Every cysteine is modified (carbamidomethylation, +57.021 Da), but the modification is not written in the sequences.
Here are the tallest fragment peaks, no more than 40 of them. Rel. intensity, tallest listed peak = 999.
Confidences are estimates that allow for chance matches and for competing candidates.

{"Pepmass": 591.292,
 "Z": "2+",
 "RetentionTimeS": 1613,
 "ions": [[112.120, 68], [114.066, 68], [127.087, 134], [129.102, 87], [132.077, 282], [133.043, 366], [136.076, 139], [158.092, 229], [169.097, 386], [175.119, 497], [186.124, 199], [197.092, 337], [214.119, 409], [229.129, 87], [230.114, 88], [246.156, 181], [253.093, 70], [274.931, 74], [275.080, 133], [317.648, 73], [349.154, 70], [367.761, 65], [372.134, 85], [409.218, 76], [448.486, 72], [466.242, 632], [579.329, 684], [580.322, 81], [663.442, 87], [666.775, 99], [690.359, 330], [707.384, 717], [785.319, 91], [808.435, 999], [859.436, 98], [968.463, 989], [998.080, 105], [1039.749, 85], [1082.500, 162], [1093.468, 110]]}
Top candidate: VNCTQLGYAR
Confidence: 99%
Could also be: none in contention
Modifications: only the fixed ones; Calculated monoisotopic mass: 1180.5659 Da; Matched intensity: 76%; Backbone bonds with an ion: 9 of 9; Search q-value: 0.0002; Neutral mass: 1180.569 Da
Explained peaks: 133.043 is Imm-C(cam); 136.076 is Imm-Y; 158.092 is y1-NH3; 175.119 is y1; 186.124 is a2; 197.092 is b2-NH3; 214.119 is b2; 229.129 is y2-NH3; 230.114 is internal-TQ; 246.156 is y2; 275.080 is internal-NC; 409.218 is y3; 466.242 is y4; 579.329 is y5; 690.359 is y6-NH3; 707.384 is y6; 808.435 is y7; 968.463 is y8; 1082.500 is y9

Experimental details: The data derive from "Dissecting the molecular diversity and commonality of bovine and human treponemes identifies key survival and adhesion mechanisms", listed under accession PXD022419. The sample: organism: Treponema pedis; material: cell pellet. Protease for the digest: trypsin. Instrument of acquisition: Q Exactive.